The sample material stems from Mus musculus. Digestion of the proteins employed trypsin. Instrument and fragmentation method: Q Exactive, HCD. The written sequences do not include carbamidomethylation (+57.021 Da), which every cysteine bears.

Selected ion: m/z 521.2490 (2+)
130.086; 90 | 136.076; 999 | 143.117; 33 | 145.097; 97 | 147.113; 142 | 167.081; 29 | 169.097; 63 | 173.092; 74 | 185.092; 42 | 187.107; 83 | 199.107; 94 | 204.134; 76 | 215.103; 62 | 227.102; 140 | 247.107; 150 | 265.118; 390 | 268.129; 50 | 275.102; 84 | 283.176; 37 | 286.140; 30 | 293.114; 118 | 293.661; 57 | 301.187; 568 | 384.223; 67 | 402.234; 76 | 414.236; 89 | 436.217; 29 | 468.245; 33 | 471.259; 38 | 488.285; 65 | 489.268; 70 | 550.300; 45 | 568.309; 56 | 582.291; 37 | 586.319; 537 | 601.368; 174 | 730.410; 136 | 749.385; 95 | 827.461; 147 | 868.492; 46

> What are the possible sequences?
EYYPSTPGK (confidence 0.99)

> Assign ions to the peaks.
130.086,y1-NH3
136.076,immonium Y
147.113,y1
167.081,int(PS-H2O)
185.092,int(PS)
187.107,y2-NH3
199.107,int(TP)
204.134,y2
265.118,a2
268.129,int(PST-H2O)
275.102,b2-H2O
283.176,y3-H2O
286.140,int(PST)
293.114,b2
293.661,y6++
301.187,y3
384.223,y4-H2O
402.234,y4
471.259,y5-H2O
489.268,y5
568.309,y6-H2O
586.319,y6
749.385,y7

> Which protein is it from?
Filamin-B (Flnb, Q80X90), residues 514 to 522.

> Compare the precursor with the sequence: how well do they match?
Taking 521.2480 as the calculated m/z, the error equals +1.9 ppm.

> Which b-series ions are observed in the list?
b2.

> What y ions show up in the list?
y1, y2, y3, y4, y5, y6 and y7.